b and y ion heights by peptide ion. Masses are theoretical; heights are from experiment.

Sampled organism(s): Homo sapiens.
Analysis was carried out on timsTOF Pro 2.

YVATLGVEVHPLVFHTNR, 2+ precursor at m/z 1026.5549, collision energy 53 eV
m/z 263.139 intensiteit 125 = b2
m/z 289.162 intensiteit 75 = y2
m/z 334.176 intensiteit 188 = b3
m/z 390.210 intensiteit 198 = y3
m/z 435.224 intensiteit 414 = b4
m/z 527.268 intensiteit 203 = y4
m/z 548.308 intensiteit 148 = b5
m/z 605.329 intensiteit 432 = b6
m/z 674.337 intensiteit 578 = y5
m/z 704.398 intensiteit 197 = b7
m/z 773.405 intensiteit 253 = y6
m/z 833.440 intensiteit 193 = b8
m/z 886.489 intensiteit 116 = y7
m/z 932.509 intensiteit 242 = b9
m/z 983.542 intensiteit 999 = y8
m/z 1069.568 intensiteit 204 = b10
m/z 1120.601 intensiteit 534 = y9
m/z 1166.620 intensiteit 57 = b11
m/z 1219.669 intensiteit 357 = y10
m/z 1279.704 intensiteit 45 = b12
m/z 1348.712 intensiteit 237 = y11
m/z 1378.773 intensiteit 24 = b13
m/z 1447.781 intensiteit 39 = y12
m/z 1504.802 intensiteit 137 = y13
m/z 1525.841 intensiteit 67 = b14

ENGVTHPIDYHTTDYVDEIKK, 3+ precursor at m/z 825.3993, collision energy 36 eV
m/z 301.114 intensiteit 999 = b3
m/z 388.292 intensiteit 477 = y3
m/z 400.183 intensiteit 606 = b4
m/z 501.230 intensiteit 528 = b5
m/z 517.334 intensiteit 309 = y4
m/z 632.291 intensiteit 690 = b11(2+)
m/z 638.289 intensiteit 887 = b6
m/z 682.815 intensiteit 741 = b12(2+)
m/z 731.430 intensiteit 298 = y6
m/z 756.372 intensiteit 449 = y12(2+)
m/z 790.852 intensiteit 920 = b14(2+)
m/z 848.426 intensiteit 449 = b8
m/z 918.954 intensiteit 679 = y15(2+)
m/z 921.918 intensiteit 427 = b16(2+)
m/z 963.453 intensiteit 196 = b9
m/z 987.484 intensiteit 876 = y16(2+)
m/z 1009.520 intensiteit 320 = y8
m/z 1038.008 intensiteit 561 = y17(2+)
m/z 1087.542 intensiteit 707 = y18(2+)
m/z 1110.568 intensiteit 230 = y9
m/z 1126.516 intensiteit 471 = b10
m/z 1211.615 intensiteit 152 = y10
m/z 1348.674 intensiteit 286 = y11

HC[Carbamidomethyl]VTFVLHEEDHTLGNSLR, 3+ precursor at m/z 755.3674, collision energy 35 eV
m/z 449.249 intensiteit 678 = y8(2+)
m/z 498.213 intensiteit 369 = b4
m/z 546.299 intensiteit 860 = y5
m/z 571.283 intensiteit 999 = y10(2+)
m/z 645.281 intensiteit 454 = b5
m/z 659.383 intensiteit 242 = y6
m/z 704.334 intensiteit 660 = y12(2+)
m/z 857.434 intensiteit 412 = b7
m/z 883.945 intensiteit 460 = y15(2+)
m/z 897.490 intensiteit 254 = y8
m/z 934.469 intensiteit 315 = y16(2+)
m/z 945.434 intensiteit 509 = b16(2+)
m/z 984.003 intensiteit 630 = y17(2+)
m/z 994.493 intensiteit 587 = b8
m/z 1012.517 intensiteit 799 = y9
m/z 1252.578 intensiteit 466 = b10
m/z 1270.602 intensiteit 454 = y11

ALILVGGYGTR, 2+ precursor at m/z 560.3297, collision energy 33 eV
m/z 298.213 intensiteit 484 = b3
m/z 333.188 intensiteit 209 = y3
m/z 411.297 intensiteit 54 = b4
m/z 496.251 intensiteit 235 = y4
m/z 553.273 intensiteit 228 = y5
m/z 610.294 intensiteit 737 = y6
m/z 709.363 intensiteit 999 = y7
m/z 822.447 intensiteit 437 = y8
m/z 935.531 intensiteit 190 = y9

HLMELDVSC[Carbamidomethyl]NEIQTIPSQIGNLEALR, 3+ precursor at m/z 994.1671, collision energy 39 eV
m/z 488.283 intensiteit 253 = y4
m/z 507.291 intensiteit 813 = y9(2+)
m/z 599.333 intensiteit 999 = y11(2+)
m/z 624.317 intensiteit 507 = b5
m/z 664.784 intensiteit 746 = b11(2+)
m/z 715.410 intensiteit 392 = y6
m/z 739.344 intensiteit 378 = b6
m/z 772.431 intensiteit 636 = y7
m/z 785.355 intensiteit 464 = b13(2+)
m/z 835.879 intensiteit 449 = b14(2+)
m/z 838.413 intensiteit 488 = b7
m/z 885.515 intensiteit 368 = y8
m/z 892.421 intensiteit 464 = b15(2+)
m/z 925.445 intensiteit 330 = b8
m/z 1085.475 intensiteit 425 = b9
m/z 1121.578 intensiteit 841 = y20(2+)
m/z 1197.659 intensiteit 540 = y11
m/z 1300.155 intensiteit 531 = y23(2+)
m/z 1328.561 intensiteit 148 = b11
m/z 1441.645 intensiteit 335 = b12

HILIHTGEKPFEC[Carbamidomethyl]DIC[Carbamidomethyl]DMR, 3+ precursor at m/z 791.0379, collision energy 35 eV
m/z 581.217 intensiteit 481 = y4
m/z 637.356 intensiteit 650 = b11(2+)
m/z 694.301 intensiteit 829 = y5
m/z 828.844 intensiteit 631 = y13(2+)
m/z 947.898 intensiteit 933 = y15(2+)
m/z 1004.440 intensiteit 952 = y16(2+)
m/z 1029.584 intensiteit 773 = b9
m/z 1033.477 intensiteit 858 = b17(2+)
m/z 1342.522 intensiteit 999 = y10

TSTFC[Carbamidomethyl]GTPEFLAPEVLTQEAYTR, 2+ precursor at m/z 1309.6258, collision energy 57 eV
m/z 510.267 intensiteit 380 = y4
m/z 755.303 intensiteit 248 = b7
m/z 767.368 intensiteit 586 = y6
m/z 868.416 intensiteit 503 = y7
m/z 1080.568 intensiteit 405 = y9
m/z 1241.551 intensiteit 487 = b11
m/z 1306.664 intensiteit 215 = y11
m/z 1312.588 intensiteit 999 = b12
m/z 1637.752 intensiteit 396 = b15

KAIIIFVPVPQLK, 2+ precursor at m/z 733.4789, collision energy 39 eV
m/z 388.255 intensiteit 888 = y3
m/z 426.307 intensiteit 914 = b4
m/z 485.308 intensiteit 993 = y4
m/z 539.392 intensiteit 999 = b5
m/z 681.429 intensiteit 875 = y6
m/z 780.498 intensiteit 947 = y7
m/z 785.528 intensiteit 588 = b7
m/z 882.581 intensiteit 444 = b8
m/z 927.566 intensiteit 340 = y8
m/z 981.650 intensiteit 496 = b9
m/z 1040.650 intensiteit 176 = y9
m/z 1153.734 intensiteit 287 = y10
m/z 1337.855 intensiteit 222 = y12

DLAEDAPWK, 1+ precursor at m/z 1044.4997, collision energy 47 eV
m/z 429.198 intensiteit 373 = b4
m/z 430.245 intensiteit 999 = y3
m/z 501.282 intensiteit 968 = y4
m/z 544.225 intensiteit 254 = b5
m/z 615.262 intensiteit 430 = b6
m/z 616.309 intensiteit 683 = y5
m/z 712.315 intensiteit 347 = b7
m/z 745.352 intensiteit 290 = y6
m/z 816.389 intensiteit 528 = y7
m/z 929.473 intensiteit 310 = y8

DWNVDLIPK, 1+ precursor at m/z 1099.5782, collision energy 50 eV
m/z 515.225 intensiteit 842 = b4
m/z 585.361 intensiteit 404 = y5
m/z 630.252 intensiteit 932 = b5
m/z 743.336 intensiteit 999 = b6
m/z 856.420 intensiteit 797 = b7
m/z 984.551 intensiteit 977 = y8